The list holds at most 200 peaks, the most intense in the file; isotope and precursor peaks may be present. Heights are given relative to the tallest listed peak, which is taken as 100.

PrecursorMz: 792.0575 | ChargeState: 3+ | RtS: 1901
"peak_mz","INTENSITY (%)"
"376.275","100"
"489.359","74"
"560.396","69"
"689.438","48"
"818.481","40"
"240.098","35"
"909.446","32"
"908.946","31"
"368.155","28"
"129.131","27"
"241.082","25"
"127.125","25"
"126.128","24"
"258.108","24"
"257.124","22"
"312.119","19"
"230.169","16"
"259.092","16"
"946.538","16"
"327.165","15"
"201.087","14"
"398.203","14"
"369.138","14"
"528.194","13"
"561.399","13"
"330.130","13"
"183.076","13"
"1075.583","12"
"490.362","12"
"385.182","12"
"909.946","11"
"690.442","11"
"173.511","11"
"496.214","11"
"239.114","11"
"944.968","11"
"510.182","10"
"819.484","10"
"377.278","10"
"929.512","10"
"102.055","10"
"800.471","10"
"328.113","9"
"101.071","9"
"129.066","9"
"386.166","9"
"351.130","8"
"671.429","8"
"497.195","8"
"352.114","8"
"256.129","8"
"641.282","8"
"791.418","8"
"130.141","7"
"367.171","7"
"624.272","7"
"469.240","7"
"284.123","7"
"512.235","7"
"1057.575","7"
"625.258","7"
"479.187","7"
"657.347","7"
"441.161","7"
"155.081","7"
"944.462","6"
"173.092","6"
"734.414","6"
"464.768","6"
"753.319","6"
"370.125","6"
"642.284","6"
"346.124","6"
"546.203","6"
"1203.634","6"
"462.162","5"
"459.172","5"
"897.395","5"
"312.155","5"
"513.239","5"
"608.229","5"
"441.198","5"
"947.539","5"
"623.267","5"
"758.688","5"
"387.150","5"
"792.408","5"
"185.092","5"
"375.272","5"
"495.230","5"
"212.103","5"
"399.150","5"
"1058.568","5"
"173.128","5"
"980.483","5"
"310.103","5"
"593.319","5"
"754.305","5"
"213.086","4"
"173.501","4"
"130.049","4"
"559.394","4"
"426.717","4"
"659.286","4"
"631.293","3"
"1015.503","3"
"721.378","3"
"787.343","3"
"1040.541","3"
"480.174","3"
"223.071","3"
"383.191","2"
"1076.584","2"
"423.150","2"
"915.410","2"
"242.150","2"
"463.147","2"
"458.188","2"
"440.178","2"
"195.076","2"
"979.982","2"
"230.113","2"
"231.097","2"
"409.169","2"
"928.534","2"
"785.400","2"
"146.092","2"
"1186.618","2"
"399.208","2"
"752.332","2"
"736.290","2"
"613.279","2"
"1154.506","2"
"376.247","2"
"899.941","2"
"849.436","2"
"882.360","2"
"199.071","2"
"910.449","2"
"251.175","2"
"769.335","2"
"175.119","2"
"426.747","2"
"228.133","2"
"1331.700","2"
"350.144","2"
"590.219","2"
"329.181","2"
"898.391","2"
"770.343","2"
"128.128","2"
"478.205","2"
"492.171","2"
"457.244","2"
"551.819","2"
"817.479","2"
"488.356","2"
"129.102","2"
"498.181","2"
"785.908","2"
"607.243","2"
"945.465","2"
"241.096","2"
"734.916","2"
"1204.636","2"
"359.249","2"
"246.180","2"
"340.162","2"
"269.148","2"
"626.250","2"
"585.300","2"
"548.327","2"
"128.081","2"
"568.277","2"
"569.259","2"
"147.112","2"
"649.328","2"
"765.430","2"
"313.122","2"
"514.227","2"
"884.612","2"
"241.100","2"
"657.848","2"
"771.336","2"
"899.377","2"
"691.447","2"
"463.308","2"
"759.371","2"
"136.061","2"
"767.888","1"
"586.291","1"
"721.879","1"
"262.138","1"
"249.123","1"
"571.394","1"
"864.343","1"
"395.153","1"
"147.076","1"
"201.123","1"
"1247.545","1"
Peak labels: 376.275: y1, 489.359: y2, 560.396: y3, 689.438: y4, 818.481: y5, 240.098: int(QE-H2O), 368.155: int(QQE-H2O), 129.131: reporter, 241.082: int(EE-H2O), 127.125: reporter, 126.128: reporter, 258.108: int(QE), 257.124: int(QQ), 312.119: b3-H2O, 230.169: cleaved tag, 259.092: int(EE), 946.538: y6, 201.087: b2, 369.138: int(EQE-H2O), 528.194: b5-H2O, 561.399: y3 isotope, 330.130: b3, 183.076: b2-H2O, 1075.583: y7, 490.362: y2 isotope, 385.182: int(QQQ), 690.442: y4 isotope, 819.484: y5 isotope, 377.278: y1 isotope, 929.512: y6-NH3, 102.055: a1, 800.471: y5-H2O, 328.113: int(EES-H2O), 101.071: Imm-Q, 386.166: int(QQE), 671.429: y4-H2O, 641.282: b6-H2O, 130.141: reporter, 1057.575: y7-H2O, 657.347: y9-H2O++, 441.161: b4-H2O, 173.092: a2, 464.768: y6-H2O++, 642.284: b6-H2O isotope, 346.124: int(EES), 546.203: b5, 1203.634: y8, 459.172: b4, 897.395: b8-H2O, 513.239: int(QQQQ), 947.539: y6 isotope, 387.150: int(EQE), 173.128: int(SL-CO), 593.319: y8-H2O++, 659.286: b6, 631.293: a6, 721.378: y10-H2O++, 787.343: b7, 1076.584: y7 isotope, 915.410: b8, 242.150: int(LQ), 458.188: int(QEEA), 230.113: int(QE-CO), 231.097: int(EE-CO), 928.534: y6-H2O, 785.400: y11-H2O++, 1186.618: y8-NH3, 849.436: y12-H2O++, 769.335: b7-H2O, 1331.700: y9, 329.181: int(SLQ), 898.391: b8-H2O isotope, 770.343: b7-H2O isotope, 128.128: reporter, 785.908: y11-H2O++ isotope, 1204.636: y8 isotope, 359.249: y1-NH3, 313.122: b3-H2O isotope, 514.227: int(QQQE), 241.100: int(QE-H2O) isotope, 657.848: y9-H2O++ isotope, 691.447: y4 2nd isotope, 721.879: y10-H2O++ isotope, 201.123: int(SL)
Candidate sequences:
1) EAEESLQQQQQEQEEALK[TMT6plex] - 99%
Theoretical neutral mass: 2373.1499 Da
Mass error: +0.3 ppm
Organism: Homo sapiens
Measured neutral mass: 2373.151 Da
Order not fixed by the main ion series: E1-A2

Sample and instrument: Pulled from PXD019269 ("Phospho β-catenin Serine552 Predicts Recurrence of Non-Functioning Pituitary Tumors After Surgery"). Sample: Homo sapiens. Phosphoproteomic comparison of non-functioning pituitary neuroendocrine tumours grouped as non-invasive/non-recurrent, invasive and recurrent, aiming to find phosphorylation markers of recurrence after surgery. Tumour lysates were pooled per subgroup, TMT 4-plex labelled, combined, fractionated into 12 fractions and each fraction run in duplicate. Recorded for this sample: material: pituitary tumour tissue; clinical group: non-functioning pituitary tumour; extract: TiO2 phosphopeptide enrichment; tmt channels: non-invasive/non-recurrent (126), invasive (127, 129), recurrent (130); fraction: bRPLC fraction 10. Protease for the digest: trypsin. Note that the data were acquired on LTQ Orbitrap with HCD fragmentation.